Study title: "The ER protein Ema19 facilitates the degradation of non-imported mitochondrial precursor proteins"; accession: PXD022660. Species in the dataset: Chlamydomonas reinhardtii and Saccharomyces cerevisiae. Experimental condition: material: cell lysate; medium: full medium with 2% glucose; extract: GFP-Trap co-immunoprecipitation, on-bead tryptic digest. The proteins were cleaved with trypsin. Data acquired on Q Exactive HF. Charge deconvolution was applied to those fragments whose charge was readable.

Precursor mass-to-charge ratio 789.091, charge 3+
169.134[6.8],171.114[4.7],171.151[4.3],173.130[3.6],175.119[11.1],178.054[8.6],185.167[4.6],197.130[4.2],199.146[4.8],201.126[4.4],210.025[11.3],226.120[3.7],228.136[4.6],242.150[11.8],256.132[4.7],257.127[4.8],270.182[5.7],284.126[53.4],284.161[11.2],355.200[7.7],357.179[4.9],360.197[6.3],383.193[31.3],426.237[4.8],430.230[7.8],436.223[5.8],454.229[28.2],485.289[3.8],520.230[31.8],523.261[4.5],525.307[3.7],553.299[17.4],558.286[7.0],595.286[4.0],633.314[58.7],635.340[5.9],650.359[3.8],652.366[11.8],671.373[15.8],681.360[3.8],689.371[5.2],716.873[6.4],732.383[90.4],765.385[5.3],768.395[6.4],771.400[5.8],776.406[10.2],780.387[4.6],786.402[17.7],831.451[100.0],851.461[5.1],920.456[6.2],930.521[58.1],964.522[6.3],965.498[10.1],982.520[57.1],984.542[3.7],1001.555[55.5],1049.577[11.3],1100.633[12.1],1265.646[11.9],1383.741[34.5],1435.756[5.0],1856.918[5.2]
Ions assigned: 175.119 (y1 +R); 360.197 (y3 +NA); 520.230 (y4 +C[+57.0215]); 633.314 (y5 +I); 732.383 (y6 +V); 831.451 (y7 +V); 930.521 (y8 +V); 1001.555 (y9 +A); 1100.633 (y10 +V); 1383.741 (y13 +PGE); 430.230 (b4); 558.286 (b5 +Q); 671.373 (b6 +L); 786.402 (b7 +D); 982.520 (b9 +PV); 1265.646 (b12 +PGE); 1435.756 (b14 +VA); 635.340 (y12-17^2+); 284.161 (b3-18); 768.395 (b7-18); 964.522 (b9-18); 965.498 (b9-17); 169.134 (internal-PV-28); 171.114 (internal-VA); 171.151 (internal-VV-28); 197.130 (internal-PV); 199.146 (internal-VV); 242.150 (internal-LQ); 257.127 (internal-QQ); 270.182 (internal-VAV); 284.126 (internal-PGE); 357.179 (internal-QLD); 383.193 (internal-VPGE); 454.229 (internal-QLDP); 553.299 (internal-PGEVAV)
Putative IDs: {"STLQQLDPVPGEVAVVVIC[+57.0215]NAR": 0.99}
Share of listed intensity explained: 83%
Bond coverage: 14 of 21
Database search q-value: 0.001
From protein: ATP-dependent RNA helicase SUB2 (SUB2, Q07478)
Location: 119-140
Cleavage: one end was not made by the enzyme